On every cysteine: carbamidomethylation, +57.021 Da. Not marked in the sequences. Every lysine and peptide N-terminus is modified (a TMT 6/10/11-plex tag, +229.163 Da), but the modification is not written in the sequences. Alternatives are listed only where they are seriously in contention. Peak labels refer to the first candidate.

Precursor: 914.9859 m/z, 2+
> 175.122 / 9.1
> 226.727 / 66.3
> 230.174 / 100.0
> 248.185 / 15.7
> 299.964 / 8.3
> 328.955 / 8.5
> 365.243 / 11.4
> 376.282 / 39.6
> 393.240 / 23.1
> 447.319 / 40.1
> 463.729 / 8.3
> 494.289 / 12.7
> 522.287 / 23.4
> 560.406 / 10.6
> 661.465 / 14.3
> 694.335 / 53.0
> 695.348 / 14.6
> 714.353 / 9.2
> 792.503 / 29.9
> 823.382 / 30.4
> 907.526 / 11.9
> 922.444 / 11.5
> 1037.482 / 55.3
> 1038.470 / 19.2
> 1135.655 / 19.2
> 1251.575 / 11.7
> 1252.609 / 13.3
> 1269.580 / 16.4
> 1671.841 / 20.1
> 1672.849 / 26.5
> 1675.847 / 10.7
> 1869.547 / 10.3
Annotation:
376.282,y1 +K
447.319,y2 +A
560.406,y3 +L
661.465,y4 +T
792.503,y5 +M
907.526,y6 +N[+0.9840]
1135.655,y8 +EV
393.240,b1 +Y
522.287,b2 +E
694.335,b4 +GD
823.382,b5 +E
922.444,b6 +V
1037.482,b7 +N[+0.9840]
1269.580,b9 +MT
1251.575,b9-H2O
365.243,a1
494.289,a2
230.174,cleaved tag
695.348,b4 M+1
1038.470,b7 M+1
Possible sequences:
1. YEGDEVN[+0.9840]MTLAK [confident]
Modifications: deamidation on N7 | Mass error: +13.2 ppm | Bonds covered: 10 of 11

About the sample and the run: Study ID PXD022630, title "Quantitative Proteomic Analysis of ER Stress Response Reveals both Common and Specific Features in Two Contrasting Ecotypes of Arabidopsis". The sample material stems from Arabidopsis thaliana. Conditions of this sample: material: whole seedlings. Proteolysis was carried out with trypsin. The fragmentation method was HCD, and the measurements were made on Q Exactive.